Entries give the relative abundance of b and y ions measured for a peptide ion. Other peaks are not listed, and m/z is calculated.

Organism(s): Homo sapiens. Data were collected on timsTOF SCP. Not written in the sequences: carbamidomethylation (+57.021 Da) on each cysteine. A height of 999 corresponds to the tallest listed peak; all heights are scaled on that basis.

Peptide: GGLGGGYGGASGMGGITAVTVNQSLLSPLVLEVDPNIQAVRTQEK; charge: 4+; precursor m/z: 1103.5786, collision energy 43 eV
562.262 65 b_7
676.305 759 b_9
747.342 558 b_10
834.374 558 b_11
1025.071 169 y_18++
1068.587 999 y_19++
1079.458 363 b_14
1125.129 759 y_20++
1249.563 558 b_16
1283.707 350 y_11
1289.216 435 y_23++
1621.764 513 b_20

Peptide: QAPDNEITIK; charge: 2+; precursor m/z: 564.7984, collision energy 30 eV
260.197 382 y_2
361.245 640 y_3
474.329 324 y_4
526.226 316 b_5
603.371 410 y_5
717.414 195 y_6
832.441 418 y_7
929.494 999 y_8

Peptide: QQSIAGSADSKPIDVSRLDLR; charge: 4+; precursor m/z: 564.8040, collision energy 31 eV
288.203 842 y_2
403.230 342 y_3
429.761 221 y_7++
516.314 649 y_4
528.278 999 b_5
543.817 407 y_9++
585.299 949 b_6
592.343 678 y_10++
656.391 500 y_11++
699.907 928 y_12++
757.420 749 y_13++
792.939 585 y_14++
858.516 271 y_7
900.484 207 y_17++
927.489 485 b_18++
957.026 542 y_18++

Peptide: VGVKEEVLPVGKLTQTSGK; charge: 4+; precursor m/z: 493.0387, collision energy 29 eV
291.166 796 y_3
384.261 398 b_4
460.264 300 y_9++
509.798 774 y_10++
513.303 683 b_5
520.273 481 y_5
558.325 999 y_11++
614.867 623 y_12++
621.320 729 y_6
642.346 646 b_6
728.922 646 y_14++
734.404 789 y_7
741.414 518 b_7
854.498 413 b_8
919.521 503 y_9
1018.589 308 y_10

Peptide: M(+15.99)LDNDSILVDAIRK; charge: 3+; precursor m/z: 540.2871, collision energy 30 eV
351.219 320 y_6++
407.761 999 y_7++
416.298 386 y_3
487.335 331 y_4
565.332 629 y_10++
602.362 430 y_5
605.224 629 b_5
679.867 684 y_12++
692.256 375 b_6
701.430 409 y_6
736.409 552 y_13++
805.340 155 b_7
814.515 552 y_7

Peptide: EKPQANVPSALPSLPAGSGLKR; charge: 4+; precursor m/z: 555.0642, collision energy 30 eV
393.235 659 y_8++
449.777 591 y_9++
473.319 315 y_4
476.248 620 b_9++
483.256 93 b_4
493.293 315 y_10++
541.819 605 y_11++
554.293 423 b_5
560.352 192 y_5
617.373 448 y_6
668.336 320 b_6
688.410 615 y_7
725.922 999 y_15++
767.405 226 b_7
775.457 359 y_16++
785.463 379 y_8
898.547 251 y_9
1022.527 521 b_10
1135.611 374 b_11